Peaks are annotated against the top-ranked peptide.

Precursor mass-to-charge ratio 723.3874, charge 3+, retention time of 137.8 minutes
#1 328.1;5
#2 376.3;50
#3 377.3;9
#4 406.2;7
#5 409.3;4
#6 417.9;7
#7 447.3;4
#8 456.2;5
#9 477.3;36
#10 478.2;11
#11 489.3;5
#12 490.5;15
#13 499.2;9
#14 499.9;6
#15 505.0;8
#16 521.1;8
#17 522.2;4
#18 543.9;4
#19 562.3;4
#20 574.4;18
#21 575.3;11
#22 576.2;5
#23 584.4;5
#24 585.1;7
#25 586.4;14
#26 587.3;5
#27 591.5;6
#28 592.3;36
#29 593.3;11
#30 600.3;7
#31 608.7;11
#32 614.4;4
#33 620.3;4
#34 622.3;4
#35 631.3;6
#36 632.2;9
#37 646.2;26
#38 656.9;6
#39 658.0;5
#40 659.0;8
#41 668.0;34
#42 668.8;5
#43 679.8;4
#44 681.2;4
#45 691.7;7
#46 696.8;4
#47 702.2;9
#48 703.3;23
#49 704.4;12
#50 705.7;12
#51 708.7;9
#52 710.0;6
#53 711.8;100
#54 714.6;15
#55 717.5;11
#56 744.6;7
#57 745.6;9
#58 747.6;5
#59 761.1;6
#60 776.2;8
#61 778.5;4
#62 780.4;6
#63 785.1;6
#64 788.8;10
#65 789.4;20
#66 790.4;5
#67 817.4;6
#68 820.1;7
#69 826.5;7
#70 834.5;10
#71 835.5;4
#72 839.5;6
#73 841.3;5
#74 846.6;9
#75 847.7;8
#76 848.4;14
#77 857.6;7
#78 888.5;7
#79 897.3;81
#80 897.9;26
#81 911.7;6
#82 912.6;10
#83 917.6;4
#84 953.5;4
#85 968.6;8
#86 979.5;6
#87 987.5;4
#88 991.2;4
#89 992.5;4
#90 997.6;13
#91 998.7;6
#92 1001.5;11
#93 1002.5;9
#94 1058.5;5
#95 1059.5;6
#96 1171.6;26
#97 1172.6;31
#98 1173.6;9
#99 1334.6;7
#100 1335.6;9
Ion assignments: 897.3 b17(2+) | 376.3 y1 | 477.3 y2 | 592.3 y3 | 668.0 b13(2+) | 1171.6 b12 | 703.3 y4-H2O | 574.4 y3-H2O | 586.4 b12(2+) | 997.6 y6 | 704.4 y4-H2O+i | 478.2 y2+i | 593.3 y3+i | 1001.5 b10 | 717.5 precursor-H2O(3+) | 834.5 y5 | 788.8 b15(2+) | 846.6 b16(2+) | 377.3 y1+i | 600.3 b6 | 1334.6 b13 | 785.1 y12(2+) | 979.5 y6-H2O | 998.7 y6+i | 1058.5 b11 | 456.2 b4 | 835.5 y5+i
Sequence: TLLQGSGC[Carbamidomethyl]LAGIYLEDTK[TMT6plex] (very strong, 99%)
PTMs: carbamidomethylation on C8 and a TMT 6/10/11-plex tag on K18
Elemental formula: C92[13C]4H159N22[15N]O31S
Precursor error: +0.3 ppm
Intensity explained: 42%
Backbone bonds with an ion: 9 of 17
Protein: Plectin (PLEC, Q15149)
Location: 3486-3503
Organism: Homo sapiens
Precursor neutral mass: 2167.140 Da

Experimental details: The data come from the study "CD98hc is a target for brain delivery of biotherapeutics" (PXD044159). Organism of origin: Homo sapiens. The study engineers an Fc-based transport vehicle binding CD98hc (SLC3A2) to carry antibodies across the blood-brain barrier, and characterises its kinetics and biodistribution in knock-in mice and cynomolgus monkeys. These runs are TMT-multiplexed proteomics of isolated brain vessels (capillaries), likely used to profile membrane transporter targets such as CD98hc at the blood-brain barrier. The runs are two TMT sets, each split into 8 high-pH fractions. Proteins were subjected to digestion with trypsin. Note that the data were acquired on Orbitrap Fusion with CID fragmentation. Fragment tolerance: 0.5 m/z.